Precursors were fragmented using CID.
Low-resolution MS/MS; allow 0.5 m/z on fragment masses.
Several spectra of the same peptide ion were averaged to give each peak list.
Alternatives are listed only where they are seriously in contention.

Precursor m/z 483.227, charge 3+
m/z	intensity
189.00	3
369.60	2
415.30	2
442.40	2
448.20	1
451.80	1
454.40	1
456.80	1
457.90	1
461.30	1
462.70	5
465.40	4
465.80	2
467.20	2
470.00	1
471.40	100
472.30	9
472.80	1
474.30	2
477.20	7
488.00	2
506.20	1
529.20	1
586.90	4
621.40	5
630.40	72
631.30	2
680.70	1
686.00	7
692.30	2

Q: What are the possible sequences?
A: STSDDIHNTTATGK
Reliability: near certain, 99%
Other contenders: nothing close

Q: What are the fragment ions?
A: 692.30 = y7, 471.40 = y9²⁺, 586.90 = y11²⁺, 630.40 = y12²⁺, 189.00 = b2, 462.70 = y9-H2O²⁺, 621.40 = y12-H2O²⁺, 488.00 = b5-H2O

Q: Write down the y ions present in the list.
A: y7, y9, y11 and y12.

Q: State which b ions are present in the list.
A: b2.

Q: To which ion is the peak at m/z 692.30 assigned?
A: You are looking at y7 at m/z 692.30, which corresponds to the last 7 residues (NTTATGK), charge 1+.

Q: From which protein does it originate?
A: Catalase-peroxidase (katG, P13029), residues 2 to 15.